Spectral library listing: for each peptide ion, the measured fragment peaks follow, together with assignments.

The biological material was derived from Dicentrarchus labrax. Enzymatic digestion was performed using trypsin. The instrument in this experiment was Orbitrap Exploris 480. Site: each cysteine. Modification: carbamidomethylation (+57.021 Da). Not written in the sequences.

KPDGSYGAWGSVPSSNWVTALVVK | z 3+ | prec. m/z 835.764
- 120.08, 21.7
- 129.10, 41.7 = y1-H2O
- 130.06, 16.9
- 136.08, 38.8 = imm(Y)
- 147.11, 20.1 = y1
- 157.10, 10.5 = internal-PS-CO
- 159.09, 69.0 = imm(W)
- 175.12, 11.1
- 185.09, 13.0 = internal-PS
- 187.14, 10.1
- 199.18, 9.9
- 246.18, 12.8 = y2
- 313.13, 12.1
- 544.74, 9.4 = b11-H2O++
- 572.24, 9.0 = internal-PSSNW
- 630.42, 16.2 = y6
- 650.87, 46.3 = y12++
- 671.31, 9.5 = internal-PSSNWV
- 729.48, 19.8 = y7
- 742.42, 8.7
- 776.36, 45.4 = b8
- 779.96, 17.5
- 843.40, 8.8
- 915.57, 9.6 = y8
- 951.03, 10.1
- 952.03, 8.9
- 956.48, 13.9
- 962.43, 11.7 = b9
- 1008.55, 18.6
- 1019.46, 13.3 = b10
- 1055.55, 12.0
- 1088.47, 44.8 = b11-H2O
- 1106.49, 30.8 = b11
- 1109.54, 9.7
- 1116.65, 13.1 = y10
- 1177.57, 12.6
- 1187.56, 12.9 = b12-H2O
- 1203.69, 13.8 = y11
- 1205.55, 38.2 = b12
- 1300.73, 100.0 = y12
Est. probability: 0.99